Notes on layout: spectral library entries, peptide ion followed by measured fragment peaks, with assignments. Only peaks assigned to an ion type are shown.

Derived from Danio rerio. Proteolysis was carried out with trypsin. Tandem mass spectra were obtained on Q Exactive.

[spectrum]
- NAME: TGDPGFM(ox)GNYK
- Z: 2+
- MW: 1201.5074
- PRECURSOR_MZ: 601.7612
84.081 / 742 <imm. K-NH3>
120.081 / 423 <imm. F>
129.102 / 917 <y1-H2O>
130.086 / 353 <y1-NH3>
131.081 / 316 <a2>
136.075 / 866 <imm. Y>
147.112 / 522 <y1>
159.076 / 839 <b2>
274.103 / 607 <b3>
433.211 / 232 <y8-CH4SO 2+>
465.212 / 1000 <y8 2+>
481.236 / 250 <y4>
768.366 / 345 <y7-CH4SO>
832.362 / 351 <y7>
865.419 / 403 <y8-CH4SO>
929.415 / 378 <y8>
P(correct): 99%

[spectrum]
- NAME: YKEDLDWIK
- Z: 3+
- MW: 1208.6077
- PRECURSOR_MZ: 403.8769
84.045 / 88 <imm. E-H2O>
84.081 / 428 <imm. K-NH3>
86.097 / 1000 <imm. L/I>
88.040 / 100 <imm. D>
102.055 / 88 <imm. E>
129.102 / 491 <y1-H2O>
130.086 / 191 <y1-NH3>
136.076 / 621 <imm. Y>
147.113 / 286 <y1>
159.091 / 228 <imm. W>
260.197 / 165 <y2>
274.118 / 103 <int. DW-CO>
292.166 / 60 <b2>
302.113 / 178 <int. DW>
373.171 / 63 <int. KED>
421.207 / 42 <b3>
446.276 / 80 <y3>
536.235 / 102 <b4>
561.303 / 111 <y4>
P(correct): 99%

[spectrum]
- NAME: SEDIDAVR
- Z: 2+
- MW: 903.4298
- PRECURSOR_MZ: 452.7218
72.081 / 387 <imm. V>
84.045 / 154 <imm. E-H2O>
86.097 / 1000 <imm. L/I>
102.055 / 178 <imm. E>
143.118 / 85 <int. AV-CO>
158.093 / 67 <y1-NH3>
171.113 / 62 <int. AV>
175.119 / 399 <y1>
189.087 / 918 <a2>
201.123 / 375 <int. DI-CO>
217.081 / 493 <b2>
229.118 / 63 <int. DI>
332.108 / 191 <b3>
344.146 / 86 <int. DID>
345.224 / 371 <y3>
460.251 / 388 <y4>
573.335 / 283 <y5>
688.360 / 485 <y6>
P(correct): 99%

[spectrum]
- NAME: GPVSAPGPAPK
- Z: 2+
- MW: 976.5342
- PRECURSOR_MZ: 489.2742
70.066 / 975 <imm. P>
72.081 / 1000 <imm. V>
84.081 / 257 <imm. K-NH3>
127.086 / 594 <a2>
129.102 / 309 <y1-H2O>
147.113 / 190 <y1>
155.081 / 899 <b2>
169.134 / 136 <int. PV-CO>
197.128 / 114 <int. PV>
226.155 / 229 <a3>
244.165 / 252 <y2>
254.149 / 112 <b3>
323.170 / 242 <b4-H2O>
566.329 / 579 <y6>
637.365 / 113 <y7>
724.396 / 307 <y8>
P(correct): 99%